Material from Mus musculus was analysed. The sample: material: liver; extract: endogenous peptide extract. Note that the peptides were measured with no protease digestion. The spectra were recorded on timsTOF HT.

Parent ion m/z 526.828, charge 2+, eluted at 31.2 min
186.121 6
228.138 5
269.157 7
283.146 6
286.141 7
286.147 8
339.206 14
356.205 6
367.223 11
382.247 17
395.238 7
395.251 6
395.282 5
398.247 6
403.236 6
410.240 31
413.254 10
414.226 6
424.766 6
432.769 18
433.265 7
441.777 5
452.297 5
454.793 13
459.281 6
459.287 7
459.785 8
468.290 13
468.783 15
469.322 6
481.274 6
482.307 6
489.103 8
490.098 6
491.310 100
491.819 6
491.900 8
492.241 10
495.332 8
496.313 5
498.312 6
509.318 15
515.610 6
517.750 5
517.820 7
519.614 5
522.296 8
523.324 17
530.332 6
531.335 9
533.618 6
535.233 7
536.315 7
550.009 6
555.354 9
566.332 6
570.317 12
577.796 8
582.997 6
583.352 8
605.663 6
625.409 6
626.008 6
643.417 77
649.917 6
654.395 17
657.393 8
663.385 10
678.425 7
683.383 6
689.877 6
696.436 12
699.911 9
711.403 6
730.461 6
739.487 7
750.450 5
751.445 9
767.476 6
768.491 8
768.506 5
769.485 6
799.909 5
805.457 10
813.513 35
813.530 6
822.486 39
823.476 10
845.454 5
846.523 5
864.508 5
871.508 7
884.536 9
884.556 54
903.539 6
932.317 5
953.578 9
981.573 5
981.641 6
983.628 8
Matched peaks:
530.332: y5
643.417: y6 +L
813.513: y8 +GI
884.556: y9 +A
491.310: y10²⁺ +P
410.240: b5
523.324: b6 +L
822.486: b9 +NGK
468.290: b10²⁺ +L
805.457: b9-NH3
403.236: b9-NH3²⁺
459.281: b10-H2O²⁺
382.247: a5
495.332: a6
517.820: prec-H2O²⁺
339.206: internal-PAGI
413.254: internal-LNGK
566.332: internal-PAGILN
Match: APAGILNGKLV - 0.99
Modified residues: none | Calculated mass: 1051.6390 Da | Share of listed intensity explained: 43% | Backbone bonds with an ion: 7 of 10 | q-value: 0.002 | Source protein: C-1-tetrahydrofolate synthase, cytoplasmic (Mthfd1, Q922D8) | Protein's organism: Mus musculus | Stretches of unproven order: G4-I5, N7-K9